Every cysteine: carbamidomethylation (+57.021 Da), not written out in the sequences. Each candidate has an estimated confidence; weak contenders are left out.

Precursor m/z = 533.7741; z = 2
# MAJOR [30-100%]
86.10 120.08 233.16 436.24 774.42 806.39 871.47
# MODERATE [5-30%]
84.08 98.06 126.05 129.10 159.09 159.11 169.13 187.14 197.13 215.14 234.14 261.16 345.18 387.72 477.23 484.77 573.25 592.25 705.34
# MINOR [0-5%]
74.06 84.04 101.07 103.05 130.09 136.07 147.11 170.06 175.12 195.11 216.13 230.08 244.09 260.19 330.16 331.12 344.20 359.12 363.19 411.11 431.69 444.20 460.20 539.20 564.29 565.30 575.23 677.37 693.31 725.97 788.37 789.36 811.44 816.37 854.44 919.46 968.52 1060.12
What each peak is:
- 147.11: y1
- 234.14: y2
- 363.19: y3
- 477.23: y4
- 592.25: y5
- 705.34: y6
- 806.39: y7
- 919.46: y8
- 261.16: b2
- 129.10: y1-H2O
- 130.09: y1-NH3
- 216.13: y2-H2O
- 345.18: y3-H2O
- 460.20: y4-NH3
- 575.23: y5-NH3
- 788.37: y7-H2O
- 789.36: y7-NH3
- 344.20: b3-H2O
- 816.37: b7-NH3
- 233.16: a2
- 187.14: IT-CO internal
- 215.14: IT internal
- 230.08: DN internal
- 244.09: NE internal
- 330.16: TID internal
- 331.12: NES internal
- 359.12: DNE internal
- 444.20: TIDN internal
- 74.06: Imm-T
- 84.04: Imm-E-H2O
- 84.08: Imm-K-NH3
- 86.10: Imm-L/I
- 120.08: Imm-F
Rank 1: FITIDNESK [99%]
PTMs: none
Molecular formula: C47H75N11O17
Theoretical neutral mass: 1065.5342 Da
Error: -0.6 ppm
Share of listed intensity explained: 66%
Backbone bonds with an ion: 8 of 8
Protein: Uncharacterized protein (MEDL_53270, A0A8S3UF80)
Position in protein: 421-429
Species: Mytilus edulis
Stretches of unproven order: none
Probable co-eluting peptide: VPPPINQFR, 2+, precursor 534.30. Ions: y1 175.12, b2 197.13, y4 564.29, y5 677.37, y6 774.42, y7 871.47

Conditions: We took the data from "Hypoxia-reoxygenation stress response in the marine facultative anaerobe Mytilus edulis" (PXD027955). The sample material stems from Mytilus edulis. Recorded for this sample: material: digestive gland mitochondria; extract: phosphoprotein enrichment; treatment: hypoxia-reoxygenation (10 min anoxia, 15 min reoxygenation). Enzymatic digestion was performed using trypsin. The peptides were measured on Q Exactive.